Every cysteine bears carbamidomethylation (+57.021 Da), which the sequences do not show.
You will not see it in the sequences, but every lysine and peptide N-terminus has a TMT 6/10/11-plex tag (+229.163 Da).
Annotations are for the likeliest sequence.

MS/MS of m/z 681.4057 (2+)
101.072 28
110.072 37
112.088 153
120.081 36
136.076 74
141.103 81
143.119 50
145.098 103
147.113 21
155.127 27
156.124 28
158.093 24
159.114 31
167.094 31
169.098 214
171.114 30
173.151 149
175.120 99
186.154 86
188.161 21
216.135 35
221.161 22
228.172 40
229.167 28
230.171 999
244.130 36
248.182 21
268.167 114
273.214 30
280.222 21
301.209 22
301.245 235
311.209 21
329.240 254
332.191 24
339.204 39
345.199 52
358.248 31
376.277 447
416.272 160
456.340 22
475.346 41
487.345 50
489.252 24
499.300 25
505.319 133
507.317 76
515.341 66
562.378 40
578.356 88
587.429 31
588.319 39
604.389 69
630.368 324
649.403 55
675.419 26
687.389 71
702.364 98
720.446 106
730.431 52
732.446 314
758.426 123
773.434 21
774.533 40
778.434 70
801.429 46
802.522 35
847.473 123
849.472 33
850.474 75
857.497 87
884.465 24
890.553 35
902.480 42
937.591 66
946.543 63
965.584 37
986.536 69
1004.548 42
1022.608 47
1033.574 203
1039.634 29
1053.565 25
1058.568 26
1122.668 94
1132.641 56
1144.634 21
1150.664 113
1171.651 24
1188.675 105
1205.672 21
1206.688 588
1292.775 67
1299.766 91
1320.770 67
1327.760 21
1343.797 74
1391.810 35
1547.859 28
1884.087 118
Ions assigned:
| m/z | ion |
|---|---|
| 230.17 | intact tag |
| 376.28 | y1 |
| 630.37 | b4 |
| 732.45 | y5 |
| 329.24 | b1 |
| 301.25 | a1 |
| 1033.57 | y8 |
| 416.27 | b2 |
| 505.32 | y2 |
| 847.47 | y6 |
| 758.43 | b6 |
| 857.50 | b7 |
| 687.39 | b5 |
| 604.39 | y3 |
| 986.54 | b8 |
| 515.34 | b3 |
| 946.54 | y7 |
| 730.43 | a6 |
| 487.35 | a3 |
| 675.42 | y4 |
Plausible peptides:
1. VSVDGAVEK (prob. 99%)
Precursor error: +0.1 ppm | Protein: Phosphatidylserine decarboxylase proenzyme (psd, Q0KCU1) | Position in protein: 103-111 | Taxon: Cupriavidus necator | Neutral mass: 1360.797 Da | Order not fixed by the main ion series: none

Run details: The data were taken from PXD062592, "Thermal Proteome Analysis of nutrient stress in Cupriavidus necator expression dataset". Organism of origin: Cupriavidus necator H16. Sample details: strain: H16; material: cells. The digesting enzyme was trypsin. Data were collected on Q Exactive. Processing: isotope clusters collapsed and converted to charge 1; other peaks left as measured.